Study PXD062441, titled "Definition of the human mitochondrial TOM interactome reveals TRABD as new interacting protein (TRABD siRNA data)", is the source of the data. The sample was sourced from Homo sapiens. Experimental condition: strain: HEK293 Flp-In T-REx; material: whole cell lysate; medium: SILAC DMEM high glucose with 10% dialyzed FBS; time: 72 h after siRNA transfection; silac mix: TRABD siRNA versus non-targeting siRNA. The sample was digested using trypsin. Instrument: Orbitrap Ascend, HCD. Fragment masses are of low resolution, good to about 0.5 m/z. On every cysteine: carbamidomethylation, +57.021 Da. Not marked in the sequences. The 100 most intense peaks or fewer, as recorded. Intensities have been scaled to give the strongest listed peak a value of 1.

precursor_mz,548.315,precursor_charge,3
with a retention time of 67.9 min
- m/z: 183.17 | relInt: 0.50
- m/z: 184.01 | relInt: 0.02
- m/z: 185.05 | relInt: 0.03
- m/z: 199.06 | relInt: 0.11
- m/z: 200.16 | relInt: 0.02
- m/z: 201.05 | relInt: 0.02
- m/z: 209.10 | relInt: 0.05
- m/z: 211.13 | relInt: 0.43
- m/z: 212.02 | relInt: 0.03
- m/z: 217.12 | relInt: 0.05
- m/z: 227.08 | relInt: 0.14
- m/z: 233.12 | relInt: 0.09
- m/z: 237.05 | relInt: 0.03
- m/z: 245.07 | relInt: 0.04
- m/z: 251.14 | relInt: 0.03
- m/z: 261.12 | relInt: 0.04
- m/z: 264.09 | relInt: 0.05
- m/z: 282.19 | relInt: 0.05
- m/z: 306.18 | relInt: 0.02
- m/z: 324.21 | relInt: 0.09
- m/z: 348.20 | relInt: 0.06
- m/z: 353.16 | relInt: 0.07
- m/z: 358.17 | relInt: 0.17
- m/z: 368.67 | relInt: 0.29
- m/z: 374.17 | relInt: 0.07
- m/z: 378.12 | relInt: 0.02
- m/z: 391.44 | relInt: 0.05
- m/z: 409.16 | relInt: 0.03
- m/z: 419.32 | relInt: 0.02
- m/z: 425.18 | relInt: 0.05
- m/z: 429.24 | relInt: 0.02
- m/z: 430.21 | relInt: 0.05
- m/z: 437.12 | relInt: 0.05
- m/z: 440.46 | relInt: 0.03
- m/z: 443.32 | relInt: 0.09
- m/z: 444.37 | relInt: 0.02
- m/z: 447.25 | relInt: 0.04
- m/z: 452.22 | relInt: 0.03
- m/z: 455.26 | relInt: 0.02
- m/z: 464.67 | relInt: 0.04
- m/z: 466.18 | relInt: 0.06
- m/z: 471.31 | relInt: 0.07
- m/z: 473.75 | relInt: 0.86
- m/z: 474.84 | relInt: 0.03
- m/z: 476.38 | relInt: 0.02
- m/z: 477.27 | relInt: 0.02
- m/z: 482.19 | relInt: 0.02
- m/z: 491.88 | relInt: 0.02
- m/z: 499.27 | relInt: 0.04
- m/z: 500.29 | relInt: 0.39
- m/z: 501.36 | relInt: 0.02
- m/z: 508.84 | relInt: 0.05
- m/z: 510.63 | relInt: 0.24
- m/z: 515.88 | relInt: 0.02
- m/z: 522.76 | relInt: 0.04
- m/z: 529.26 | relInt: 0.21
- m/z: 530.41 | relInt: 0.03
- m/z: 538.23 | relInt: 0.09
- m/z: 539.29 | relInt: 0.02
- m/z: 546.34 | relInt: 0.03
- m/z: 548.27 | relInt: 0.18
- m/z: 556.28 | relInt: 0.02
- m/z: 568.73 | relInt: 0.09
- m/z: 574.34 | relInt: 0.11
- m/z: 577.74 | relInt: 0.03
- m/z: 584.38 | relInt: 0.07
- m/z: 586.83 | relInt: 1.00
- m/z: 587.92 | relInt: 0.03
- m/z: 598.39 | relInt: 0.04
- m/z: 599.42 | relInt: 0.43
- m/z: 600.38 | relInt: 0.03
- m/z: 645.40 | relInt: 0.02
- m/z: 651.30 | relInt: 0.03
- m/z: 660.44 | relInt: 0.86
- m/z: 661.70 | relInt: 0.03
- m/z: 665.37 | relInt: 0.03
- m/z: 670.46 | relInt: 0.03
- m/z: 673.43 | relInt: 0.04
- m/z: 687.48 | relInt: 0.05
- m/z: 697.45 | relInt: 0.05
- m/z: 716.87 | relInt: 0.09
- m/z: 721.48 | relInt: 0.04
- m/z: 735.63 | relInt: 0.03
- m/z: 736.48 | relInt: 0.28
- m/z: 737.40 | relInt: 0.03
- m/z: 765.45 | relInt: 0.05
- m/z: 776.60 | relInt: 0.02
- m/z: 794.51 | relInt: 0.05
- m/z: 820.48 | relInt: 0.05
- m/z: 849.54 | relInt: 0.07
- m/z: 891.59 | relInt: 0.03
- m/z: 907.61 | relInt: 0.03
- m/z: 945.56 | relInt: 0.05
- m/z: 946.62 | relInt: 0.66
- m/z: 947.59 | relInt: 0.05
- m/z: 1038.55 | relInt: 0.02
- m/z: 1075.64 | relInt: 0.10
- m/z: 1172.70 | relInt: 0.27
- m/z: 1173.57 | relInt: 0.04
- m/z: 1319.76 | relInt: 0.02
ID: LPLFPEPLHVFAPR[Label:13C(6)15N(4)] (confident)
Mods: a heavy SILAC label on R14 | Molecular formula: C75[13C]6H121N15[15N]4O17 | Theoretical neutral mass: 1641.9271 Da | Explained intensity: 71% | Cleavages seen: 11 of 13 | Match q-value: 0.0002 | From protein: DNA (cytosine-5)-methyltransferase 1 (DNMT1, P26358) | Taxon: Homo sapiens | Order not fixed by the main ion series: F11-A12, P13-R14
Fragment ions: 183.17 (a2), 211.13 (b2), 282.19 (y2), 324.21 (b3), 368.67 (y6++), 443.32 (a4), 471.31 (b4), 473.75 (y8++), 500.29 (y4), 501.36 (y4 isotope), 510.63 (y13+++), 529.26 (y9-H2O++), 538.23 (y9++), 586.83 (y10++), 599.42 (y5), 600.38 (y5 isotope), 660.44 (y11++), 697.45 (b6), 716.87 (y12++), 736.48 (y6), 737.40 (y6 isotope), 765.45 (y13++), 794.51 (b7), 849.54 (y7), 907.61 (b8), 946.62 (y8), 947.59 (y8 isotope), 1075.64 (y9), 1172.70 (y10), 1173.57 (y10 isotope), 1319.76 (y11)